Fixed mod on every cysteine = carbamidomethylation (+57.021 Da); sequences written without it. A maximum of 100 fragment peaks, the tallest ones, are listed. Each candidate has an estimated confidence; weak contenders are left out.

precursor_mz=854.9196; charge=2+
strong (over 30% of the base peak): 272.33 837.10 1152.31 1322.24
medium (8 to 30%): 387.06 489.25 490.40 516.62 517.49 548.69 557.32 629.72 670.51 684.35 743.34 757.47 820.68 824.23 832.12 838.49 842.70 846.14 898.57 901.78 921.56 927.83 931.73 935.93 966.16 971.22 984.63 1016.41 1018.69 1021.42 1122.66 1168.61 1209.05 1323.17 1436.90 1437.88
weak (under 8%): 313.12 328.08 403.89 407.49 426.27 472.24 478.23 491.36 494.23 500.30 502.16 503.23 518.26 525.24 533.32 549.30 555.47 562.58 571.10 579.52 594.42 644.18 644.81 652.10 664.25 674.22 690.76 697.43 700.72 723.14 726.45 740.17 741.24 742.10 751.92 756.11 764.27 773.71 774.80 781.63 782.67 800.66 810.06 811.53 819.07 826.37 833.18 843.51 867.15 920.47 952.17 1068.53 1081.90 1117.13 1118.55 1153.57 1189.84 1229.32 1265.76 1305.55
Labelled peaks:
ion	m/z
y_2 +PR	272.33
y_3 +D	387.06
y_4 +I	500.30
y_5 +G	557.32
y_6 +W	743.34
b_10	1152.31
y_7-H2O	838.49
b_5-H2O	502.16
b_7-H2O	764.27
parent-H2O^2+	846.14
ID: DAVYAFDAIWGIDPR (near certain, 99%)
Intensity explained: 17%; Cleavages seen: 5 of 14; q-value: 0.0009; Precursor neutral mass: 1707.825 Da

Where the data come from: Sample: Verticillium longisporum. Conditions of this sample: strain: Vl43; material: culture supernatant (exoproteome); medium: simulated xylem medium; time: 4 days in test medium after 4 days pre-culture. Proteins were cut into peptides with trypsin. For these measurements the instrument was LTQ Orbitrap Velos and fragmentation was done by CID. Expect fragment mass errors of up to 0.5 m/z.